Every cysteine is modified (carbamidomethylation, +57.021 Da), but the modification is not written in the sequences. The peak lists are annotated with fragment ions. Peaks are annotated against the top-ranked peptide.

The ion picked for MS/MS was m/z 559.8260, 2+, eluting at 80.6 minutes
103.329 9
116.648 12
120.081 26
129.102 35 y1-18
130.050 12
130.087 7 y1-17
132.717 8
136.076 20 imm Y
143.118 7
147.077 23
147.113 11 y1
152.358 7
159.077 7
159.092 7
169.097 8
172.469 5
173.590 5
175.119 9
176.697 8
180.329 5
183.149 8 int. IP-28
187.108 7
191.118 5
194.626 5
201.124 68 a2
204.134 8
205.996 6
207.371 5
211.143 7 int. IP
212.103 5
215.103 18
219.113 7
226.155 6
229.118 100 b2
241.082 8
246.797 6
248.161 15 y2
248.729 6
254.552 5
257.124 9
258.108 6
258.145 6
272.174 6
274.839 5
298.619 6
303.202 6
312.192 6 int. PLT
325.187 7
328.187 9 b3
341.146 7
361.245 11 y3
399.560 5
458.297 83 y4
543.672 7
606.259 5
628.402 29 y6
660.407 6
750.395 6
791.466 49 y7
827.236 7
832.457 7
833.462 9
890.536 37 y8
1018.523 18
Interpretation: VEVYGIPLTK
P(correct): 99%
PTMs: none; Elemental formula: C53H87N11O15; Calculated monoisotopic mass: 1117.6383 Da; Intensity explained: 56%; Cleavages seen: 7 of 9; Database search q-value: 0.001; Species: Stylophora pistillata; Order not shown by the fragments: V1-E2, G5-I6

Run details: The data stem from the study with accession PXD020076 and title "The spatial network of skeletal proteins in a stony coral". Species sampled: Stylophora pistillata. Proteins were proteolysed with trypsin. Data were collected on Q Exactive HF.